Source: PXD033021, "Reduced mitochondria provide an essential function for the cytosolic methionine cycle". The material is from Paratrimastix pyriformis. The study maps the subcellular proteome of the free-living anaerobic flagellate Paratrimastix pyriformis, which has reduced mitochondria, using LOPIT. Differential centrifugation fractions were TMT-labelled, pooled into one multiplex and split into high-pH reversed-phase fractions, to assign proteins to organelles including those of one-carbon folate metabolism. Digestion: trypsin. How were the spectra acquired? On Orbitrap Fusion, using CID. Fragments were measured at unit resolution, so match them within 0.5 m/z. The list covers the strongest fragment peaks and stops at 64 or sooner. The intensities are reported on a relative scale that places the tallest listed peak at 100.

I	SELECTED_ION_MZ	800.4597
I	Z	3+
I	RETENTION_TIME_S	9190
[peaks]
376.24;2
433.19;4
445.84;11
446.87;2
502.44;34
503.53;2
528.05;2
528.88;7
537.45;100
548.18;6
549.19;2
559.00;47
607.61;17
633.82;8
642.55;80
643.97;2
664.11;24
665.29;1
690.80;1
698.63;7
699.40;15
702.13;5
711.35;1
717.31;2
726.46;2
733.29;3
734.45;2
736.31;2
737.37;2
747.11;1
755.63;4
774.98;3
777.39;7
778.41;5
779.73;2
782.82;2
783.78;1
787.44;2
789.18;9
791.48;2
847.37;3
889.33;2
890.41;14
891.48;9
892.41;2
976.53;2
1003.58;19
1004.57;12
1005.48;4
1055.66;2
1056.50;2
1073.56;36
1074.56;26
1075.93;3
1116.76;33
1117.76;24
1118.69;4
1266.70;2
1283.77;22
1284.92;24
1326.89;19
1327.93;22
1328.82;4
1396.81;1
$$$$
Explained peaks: 376.24 -> y1 +K[TMT6plex], 433.19 -> y2 +G, 548.18 -> y3 +N[Deamidated], 733.29 -> y5 +GQ, 847.37 -> y6 +N, 1073.56 -> y8 +PE, 537.45 -> y8^2+, 1283.77 -> y10 +PI, 642.55 -> y10^2+, 1396.81 -> y11 +L, 755.63 -> y12^2+ +L, 777.39 -> b5, 890.41 -> b6 +L, 445.84 -> b6^2+, 1003.58 -> b7 +L, 502.44 -> b7^2+, 1116.76 -> b8 +L, 559.00 -> b8^2+, 607.61 -> b9^2+ +P, 1326.89 -> b10 +I, 664.11 -> b10^2+, 1056.50 -> y8-NH3, 734.45 -> y5 iso1, 891.48 -> b6 iso1, 1004.57 -> b7 iso1, 1074.56 -> y8 iso1, 1117.76 -> b8 iso1
Putative peptide: [TMT6plex]-VYGDILLLPIPENGQN[Deamidated]GK[TMT6plex], good, 95%
Mods: a TMT 6/10/11-plex tag on the N-terminus, deamidation on N16 and a TMT 6/10/11-plex tag on K18 | Monoisotopic mass: 2398.3514 Da | Intensity explained: 78% | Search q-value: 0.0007 | From protein: Hexosyltransferase (PAPYR_10040, A0ABQ8U6T3) | Residues: 160-177 | Taxon: Paratrimastix pyriformis | Observed mass: 2398.357 Da | Residues whose order the peaks leave open: V1-I5, P11-E12, G14-Q15